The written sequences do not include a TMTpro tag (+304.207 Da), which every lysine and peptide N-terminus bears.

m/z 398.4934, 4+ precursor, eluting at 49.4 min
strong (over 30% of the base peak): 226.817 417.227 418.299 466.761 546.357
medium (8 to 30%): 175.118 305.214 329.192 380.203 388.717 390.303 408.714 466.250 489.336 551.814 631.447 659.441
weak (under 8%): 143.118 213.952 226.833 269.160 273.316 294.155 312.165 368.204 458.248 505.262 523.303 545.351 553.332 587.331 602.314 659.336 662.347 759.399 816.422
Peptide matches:
#1 LAGLVGPGRHPGR [0.99]
Modifications: only the fixed ones
Elemental formula: C64[13C]7H120N22[15N]2O17
Precursor error: +0.4 ppm
Bonds covered: 9 of 12
Stretches of unproven order: P7-R9, P11-G12
Peak labels:
y1+	175.118
intact tag	305.214
y3-NH3+	312.165
y3+	329.192
int GPGR	368.204
y7-NH3++	380.203
y7++	388.717
a1+	390.303
y8-NH3++	408.714
y8++	417.227
b1+	418.299
y9-NH3++	458.248
y4+	466.250
y9++	466.761
b2+	489.336
y10++	523.303
b3+	546.357
y11++	551.814
y12++	587.331
int PGRHPG	602.314
a4+	631.447
b4+	659.441
y6-NH3+	662.347
y7-NH3+	759.399
y8-NH3+	816.422

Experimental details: The proteins had been digested by trypsin. Acquisition instrument: Orbitrap Fusion Lumos.